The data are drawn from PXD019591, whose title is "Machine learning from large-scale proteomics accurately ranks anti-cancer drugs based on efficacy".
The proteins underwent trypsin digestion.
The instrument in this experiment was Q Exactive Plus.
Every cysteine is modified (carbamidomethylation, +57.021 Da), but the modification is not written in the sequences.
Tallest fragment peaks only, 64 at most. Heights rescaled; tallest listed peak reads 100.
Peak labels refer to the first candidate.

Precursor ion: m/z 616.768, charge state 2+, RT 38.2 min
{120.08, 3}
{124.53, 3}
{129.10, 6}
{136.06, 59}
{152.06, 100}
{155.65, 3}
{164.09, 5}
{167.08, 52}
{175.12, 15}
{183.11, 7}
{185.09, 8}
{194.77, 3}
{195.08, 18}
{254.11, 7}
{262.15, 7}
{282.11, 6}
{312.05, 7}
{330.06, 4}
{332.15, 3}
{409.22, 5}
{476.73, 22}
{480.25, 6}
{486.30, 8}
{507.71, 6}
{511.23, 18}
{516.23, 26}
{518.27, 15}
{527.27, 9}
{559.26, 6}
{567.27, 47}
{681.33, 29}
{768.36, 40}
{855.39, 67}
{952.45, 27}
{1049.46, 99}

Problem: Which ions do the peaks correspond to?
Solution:
ion	m/z
y1+	175.12
y2+	262.15
y3+	409.22
y4+	480.25
y6+	681.33
y7+	768.36
y8+	855.39
y9+	952.45
y9++	476.73
y10-H3PO4++	511.23
b2-H3PO4+	183.11
imm. F	120.08

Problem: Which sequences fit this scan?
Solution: LS(ph)PSSNSAFSR [99%]

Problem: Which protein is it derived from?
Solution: Junctional cadherin 5-associated protein (JCAD, Q9P266), residues 756 to 766.

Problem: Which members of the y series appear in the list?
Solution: y1, y2, y3, y4, y6, y7, y8 and y9.